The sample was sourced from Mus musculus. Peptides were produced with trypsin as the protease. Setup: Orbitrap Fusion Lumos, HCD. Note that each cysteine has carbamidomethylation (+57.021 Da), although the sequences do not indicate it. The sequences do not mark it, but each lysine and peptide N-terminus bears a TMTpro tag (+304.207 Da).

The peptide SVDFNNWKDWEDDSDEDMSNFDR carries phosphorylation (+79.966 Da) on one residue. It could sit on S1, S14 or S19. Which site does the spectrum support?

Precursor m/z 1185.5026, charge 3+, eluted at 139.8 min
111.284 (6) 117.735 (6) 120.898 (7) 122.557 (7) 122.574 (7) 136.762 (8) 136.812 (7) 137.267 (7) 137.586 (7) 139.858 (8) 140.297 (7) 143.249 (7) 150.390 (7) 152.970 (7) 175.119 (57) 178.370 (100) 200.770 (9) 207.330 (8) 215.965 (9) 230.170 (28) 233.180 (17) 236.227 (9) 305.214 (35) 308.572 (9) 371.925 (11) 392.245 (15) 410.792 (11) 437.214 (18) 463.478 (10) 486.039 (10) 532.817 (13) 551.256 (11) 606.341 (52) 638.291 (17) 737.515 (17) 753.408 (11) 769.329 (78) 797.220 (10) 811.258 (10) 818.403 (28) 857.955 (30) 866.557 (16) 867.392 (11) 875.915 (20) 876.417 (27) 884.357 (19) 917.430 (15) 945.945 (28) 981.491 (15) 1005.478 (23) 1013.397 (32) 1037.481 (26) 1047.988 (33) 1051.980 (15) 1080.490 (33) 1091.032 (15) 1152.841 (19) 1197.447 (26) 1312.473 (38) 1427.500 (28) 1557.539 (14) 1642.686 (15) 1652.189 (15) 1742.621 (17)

The modification is placed on S14, which gives SVDFNNWKDWEDDS(ph)DEDMSNFDR. Agreement with y6 at 769.329, y7 at 884.357 and y8 at 1013.397 is found for S14 but not for S19. The site that agrees with b1 at 392.245, b3 at 606.341 and b9^2 at 857.955 is S14 and not S1.

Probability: 99%
Labelled peaks:
175.12 → y1
437.21 → y3
551.26 → y4
638.29 → y5
769.33 → y6
884.36 → y7
1013.40 → y8
392.25 → b1
606.34 → b3
753.41 → b4
981.49 → b6
857.96 → b9^2
1197.45 → y10-H3PO4
1312.47 → y11-H3PO4
1427.50 → y12-H3PO4
1742.62 → y14-H3PO4
1152.84 → precursor-H3PO4^3
305.21 → intact tag